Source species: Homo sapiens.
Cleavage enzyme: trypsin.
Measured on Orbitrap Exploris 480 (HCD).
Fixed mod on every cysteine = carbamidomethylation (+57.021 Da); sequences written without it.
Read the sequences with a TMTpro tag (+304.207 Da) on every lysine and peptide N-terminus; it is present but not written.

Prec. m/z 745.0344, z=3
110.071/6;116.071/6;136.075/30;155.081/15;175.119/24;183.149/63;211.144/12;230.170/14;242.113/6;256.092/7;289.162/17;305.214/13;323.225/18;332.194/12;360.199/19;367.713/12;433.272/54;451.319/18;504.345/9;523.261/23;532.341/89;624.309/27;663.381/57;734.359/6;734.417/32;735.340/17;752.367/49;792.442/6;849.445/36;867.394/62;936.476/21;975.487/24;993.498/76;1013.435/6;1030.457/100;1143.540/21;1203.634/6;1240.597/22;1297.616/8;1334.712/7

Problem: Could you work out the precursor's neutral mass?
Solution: In daltons, 2232.081, from (m/z − 1.00728) × 3.

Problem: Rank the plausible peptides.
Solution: QVMADSGPIYDQTYAGGR
Reliability: firm
Other possibilities: none

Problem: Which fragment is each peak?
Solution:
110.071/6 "unassigned";116.071/6 "unassigned";136.075/30 "imm Y";155.081/15 "internal GP";175.119/24 "y1";183.149/63 "internal PI-CO";211.144/12 "internal PI";230.170/14 "unassigned";242.113/6 "internal SGP";256.092/7 "unassigned";289.162/17 "y3";305.214/13 "cleaved tag";323.225/18 "unassigned";332.194/12 "unassigned";360.199/19 "y4";367.713/12 "unassigned";433.272/54 "b1";451.319/18 "unassigned";504.345/9 "a2";523.261/23 "y5";532.341/89 "b2";624.309/27 "y6";663.381/57 "b3";734.359/6 "y7-H2O";734.417/32 "b4";735.340/17 "y7-NH3";752.367/49 "y7";792.442/6 "unassigned";849.445/36 "b5";867.394/62 "y8";936.476/21 "b6";975.487/24 "b7-H2O";993.498/76 "b7";1013.435/6 "y9-NH3";1030.457/100 "y9";1143.540/21 "y10";1203.634/6 "b9";1240.597/22 "y11";1297.616/8 "y12";1334.712/7 "unassigned"

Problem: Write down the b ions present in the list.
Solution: b1, b2, b3, b4, b5, b6, b7 and b9.

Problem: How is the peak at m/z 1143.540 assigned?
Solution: The peak at m/z 1143.540 is assigned to y10, which represents the last 10 residues (IYDQTYAGGR), charge 1+.

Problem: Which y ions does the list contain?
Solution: y1, y3, y4, y5, y6, y7, y8, y9, y10, y11 and y12.